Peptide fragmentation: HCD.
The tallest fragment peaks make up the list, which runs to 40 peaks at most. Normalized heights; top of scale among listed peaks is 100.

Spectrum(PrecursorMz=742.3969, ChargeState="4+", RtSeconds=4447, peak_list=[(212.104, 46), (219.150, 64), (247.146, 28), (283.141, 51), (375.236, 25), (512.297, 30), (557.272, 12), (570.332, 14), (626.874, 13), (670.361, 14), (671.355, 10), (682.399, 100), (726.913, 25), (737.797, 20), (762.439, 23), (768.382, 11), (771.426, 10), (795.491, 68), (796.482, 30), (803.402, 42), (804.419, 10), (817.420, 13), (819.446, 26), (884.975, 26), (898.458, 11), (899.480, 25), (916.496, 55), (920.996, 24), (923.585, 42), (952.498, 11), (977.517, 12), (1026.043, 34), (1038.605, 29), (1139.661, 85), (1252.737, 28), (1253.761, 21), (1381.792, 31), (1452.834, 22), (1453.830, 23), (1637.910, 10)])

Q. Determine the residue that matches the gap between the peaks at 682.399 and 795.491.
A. The two peaks differ by 113.092; this matches leucine or isoleucine (L/I), residue mass 113.084.

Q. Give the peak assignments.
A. 212.10 = int(PN) | 219.15 = a2 | 247.15 = b2 | 283.14 = int(PNA) | 375.24 = y3 | 512.30 = y4 | 570.33 = y10^2+ | 626.87 = y11^2+ | 670.36 = b6-H2O | 671.36 = b6-NH3 | 682.40 = y6 | 726.91 = y13^2+ | 762.44 = y14^2+ | 795.49 = y7 | 803.40 = b7 | 819.45 = y15^2+ | 884.98 = y16^2+ | 916.50 = b8 | 923.59 = y8 | 977.52 = y18^2+ | 1026.04 = y19^2+ | 1038.61 = y9 | 1139.66 = y10 | 1252.74 = y11 | 1381.79 = y12 | 1452.83 = y13 | 1453.83 = y13 13C | 1637.91 = y15

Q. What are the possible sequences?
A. VFANKQDLPNAMNAAEITDKLGLHSLR, 99%

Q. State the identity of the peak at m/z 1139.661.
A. At m/z 1139.661: y10, corresponding to the last 10 residues (TDKLGLHSLR), charge 1+.